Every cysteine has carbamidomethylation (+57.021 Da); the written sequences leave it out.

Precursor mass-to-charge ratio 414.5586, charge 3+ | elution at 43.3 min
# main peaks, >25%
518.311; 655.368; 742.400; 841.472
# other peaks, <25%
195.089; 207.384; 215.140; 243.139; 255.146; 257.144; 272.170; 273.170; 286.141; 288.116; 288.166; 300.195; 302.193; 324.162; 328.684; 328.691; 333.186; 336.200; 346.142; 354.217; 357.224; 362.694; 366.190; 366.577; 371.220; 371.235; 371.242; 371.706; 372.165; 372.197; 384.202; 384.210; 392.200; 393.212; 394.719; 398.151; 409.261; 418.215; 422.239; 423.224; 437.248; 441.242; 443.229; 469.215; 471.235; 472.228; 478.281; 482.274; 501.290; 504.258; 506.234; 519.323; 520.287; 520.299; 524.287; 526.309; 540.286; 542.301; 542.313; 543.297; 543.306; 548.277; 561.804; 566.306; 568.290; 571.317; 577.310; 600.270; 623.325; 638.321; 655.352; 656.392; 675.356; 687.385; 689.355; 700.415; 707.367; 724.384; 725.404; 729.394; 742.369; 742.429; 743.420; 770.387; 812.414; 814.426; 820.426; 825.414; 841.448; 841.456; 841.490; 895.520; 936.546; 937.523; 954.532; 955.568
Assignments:
| m/z | ion |
|---|---|
| 272.170 | y2 |
| 371.242 | y3 |
| 518.311 | y4 |
| 655.368 | y5 |
| 742.400 | y6 |
| 371.706 | y6(2+) |
| 841.472 | y7 |
| 542.301 | y9(2+) |
| 288.116 | b3 |
| 255.146 | y2-NH3 |
| 354.217 | y3-NH3 |
| 501.290 | y4-NH3 |
| 724.384 | y6-H2O |
| 362.694 | y6-H2O(2+) |
| 936.546 | y8-H2O |
| 937.523 | y8-NH3 |
| 561.804 | y10-H2O(2+) |
| 300.195 | internal LVS |
| 372.165 | internal SHF |
| 384.202 | internal HFV |
| 437.248 | internal LVSH |
| 471.235 | internal VSHF |
Peptide matches:
- TGELVSHFVPR, 99%
PTMs: none | Chemical formula: C56H88N16O16 | Precursor mass error: -2.0 ppm | Source protein: Uncharacterized protein (D1632_05035, A0A3M7LFH3) | Organism: Chryseobacterium nematophagum | Order not shown by the fragments: T1-G2, P10-R11

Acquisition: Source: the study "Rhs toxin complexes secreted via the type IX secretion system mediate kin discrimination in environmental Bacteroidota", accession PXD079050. The sample was obtained from Chryseobacterium nematophagum. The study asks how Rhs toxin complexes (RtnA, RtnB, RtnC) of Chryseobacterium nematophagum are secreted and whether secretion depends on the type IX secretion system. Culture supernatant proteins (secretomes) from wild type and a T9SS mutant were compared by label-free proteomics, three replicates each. Sample details: material: culture supernatant (secreted proteins); genotype: wild type; time: overnight culture; extract: TCA precipitation. The sample was digested using trypsin. MS used: timsTOF HT.